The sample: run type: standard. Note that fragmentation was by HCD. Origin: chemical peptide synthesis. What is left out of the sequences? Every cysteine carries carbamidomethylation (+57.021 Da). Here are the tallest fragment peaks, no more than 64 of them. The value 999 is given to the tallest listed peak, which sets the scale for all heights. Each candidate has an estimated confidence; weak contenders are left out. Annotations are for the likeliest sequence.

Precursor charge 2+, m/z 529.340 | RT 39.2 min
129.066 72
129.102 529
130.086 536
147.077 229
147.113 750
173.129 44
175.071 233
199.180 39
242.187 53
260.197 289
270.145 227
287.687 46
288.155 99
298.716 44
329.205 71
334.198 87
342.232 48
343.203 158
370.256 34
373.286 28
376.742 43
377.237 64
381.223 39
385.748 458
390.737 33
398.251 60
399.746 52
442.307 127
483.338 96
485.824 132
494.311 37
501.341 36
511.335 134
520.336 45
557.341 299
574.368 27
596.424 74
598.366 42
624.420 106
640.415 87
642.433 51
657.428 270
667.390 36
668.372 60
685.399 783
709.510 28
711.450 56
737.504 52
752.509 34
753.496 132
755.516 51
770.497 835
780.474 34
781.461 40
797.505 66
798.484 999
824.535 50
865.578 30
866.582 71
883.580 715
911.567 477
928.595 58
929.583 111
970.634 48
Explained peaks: 129.102 -> y1-H2O+; 130.086 -> y1-NH3+; 147.077 -> a2+; 147.113 -> y1+; 175.071 -> b2+; 242.187 -> y2-H2O+; 260.197 -> y2+; 270.145 -> b3-H2O+; 288.155 -> b3+; 334.198 -> b6-H2O++; 343.203 -> b6++; 390.737 -> b7-H2O++; 398.251 -> internal LRQ; 399.746 -> b7++; 442.307 -> y7++; 485.824 -> y8++; 501.341 -> y4+; 511.335 -> internal LLRQ; 520.336 -> p-H2O++; 557.341 -> b5+; 640.415 -> y5-NH3+; 667.390 -> b6-H2O+; 668.372 -> b6-NH3+; 685.399 -> b6+; 753.496 -> y6-NH3+; 780.474 -> b7-H2O+; 781.461 -> b7-NH3+; 798.484 -> b7+; 866.582 -> y7-NH3+; 911.567 -> b8+; 970.634 -> y8+
Sequences that fit: {"SSLLRQLLK": "99%"}
PTMs: none | Elemental formula: C47H88N14O13 | Share of listed intensity explained: 64% | Observed mass: 1056.665 Da | Stretches of unproven order: L4-R5